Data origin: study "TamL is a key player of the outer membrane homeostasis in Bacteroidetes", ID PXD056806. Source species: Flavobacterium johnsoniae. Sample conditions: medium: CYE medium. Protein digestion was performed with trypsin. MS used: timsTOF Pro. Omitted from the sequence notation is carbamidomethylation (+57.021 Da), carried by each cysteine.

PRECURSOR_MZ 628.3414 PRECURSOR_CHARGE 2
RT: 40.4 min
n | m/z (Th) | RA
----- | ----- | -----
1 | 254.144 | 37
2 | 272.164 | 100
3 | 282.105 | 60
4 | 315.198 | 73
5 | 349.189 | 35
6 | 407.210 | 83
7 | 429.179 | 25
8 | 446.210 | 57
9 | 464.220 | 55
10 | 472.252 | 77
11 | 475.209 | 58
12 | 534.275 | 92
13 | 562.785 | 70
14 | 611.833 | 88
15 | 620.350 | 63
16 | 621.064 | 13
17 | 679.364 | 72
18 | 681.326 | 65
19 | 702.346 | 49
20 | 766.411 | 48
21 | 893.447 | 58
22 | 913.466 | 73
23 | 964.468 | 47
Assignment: LGTAFSFAGEKK
Confidence: 0.90
Precursor mass error: +5.9 ppm
Intensity explained: 38%
Bond coverage: 4 of 11
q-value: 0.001
Source protein: Uncharacterized protein (SAMN05444388_11161, A0A1M5TBR5)
Measured neutral mass: 1254.668 Da
Interpreted peaks: {"b3": 272.16, "b5-H2O": 472.25, "y10-H2O 2+": 534.28, "y11-H2O 2+": 562.79, "y6": 679.36, "y7": 766.41, "y8": 913.47}